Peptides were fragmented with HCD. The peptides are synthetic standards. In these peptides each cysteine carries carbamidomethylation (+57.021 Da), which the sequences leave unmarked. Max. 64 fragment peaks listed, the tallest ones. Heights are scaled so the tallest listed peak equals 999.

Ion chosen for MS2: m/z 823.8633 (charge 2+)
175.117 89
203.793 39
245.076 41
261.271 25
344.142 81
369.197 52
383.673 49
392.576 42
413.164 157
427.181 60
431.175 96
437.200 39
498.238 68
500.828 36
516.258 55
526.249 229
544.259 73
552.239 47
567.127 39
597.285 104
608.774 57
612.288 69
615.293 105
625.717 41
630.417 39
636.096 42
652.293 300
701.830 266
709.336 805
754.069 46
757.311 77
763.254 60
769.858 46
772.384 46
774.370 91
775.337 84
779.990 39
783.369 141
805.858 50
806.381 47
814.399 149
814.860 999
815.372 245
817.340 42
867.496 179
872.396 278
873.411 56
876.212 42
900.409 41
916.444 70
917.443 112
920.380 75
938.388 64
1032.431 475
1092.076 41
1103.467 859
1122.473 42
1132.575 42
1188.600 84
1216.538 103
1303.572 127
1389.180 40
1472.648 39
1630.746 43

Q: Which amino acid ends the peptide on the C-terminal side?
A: R, that is, arginine.

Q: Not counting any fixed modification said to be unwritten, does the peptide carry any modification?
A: None.

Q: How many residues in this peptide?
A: It contains 15 residues.

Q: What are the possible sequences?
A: EDVSIACYPGGEGHR - 0.99

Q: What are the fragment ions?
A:
175.117	y(1)+
369.197	y(3)+
498.238	y(4)+
612.288	y(6)+
709.336	y(7)+
872.396	y(8)+
1032.431	y(9)+
1103.467	y(10)+
552.239	y(10)++
1216.538	y(11)+
608.774	y(11)++
1303.572	y(12)+
652.293	y(12)++
701.830	y(13)++
245.076	b(2)+
344.142	b(3)+
431.175	b(4)+
544.259	b(5)+
615.293	b(6)+
775.337	b(7)+
938.388	b(8)+
413.164	b(4)-H2O+
526.249	b(5)-H2O+
597.285	b(6)-H2O+
757.311	b(7)-H2O+
920.380	b(8)-H2O+
814.860	prec-H2O++

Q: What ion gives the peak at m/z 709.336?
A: The ion observed at m/z 709.336 is y(7)+. It represents the last 7 residues (PGGEGHR), charge 1+.

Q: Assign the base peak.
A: The ion observed at m/z 814.860 is prec-H2O++. It represents the whole peptide after loss of water.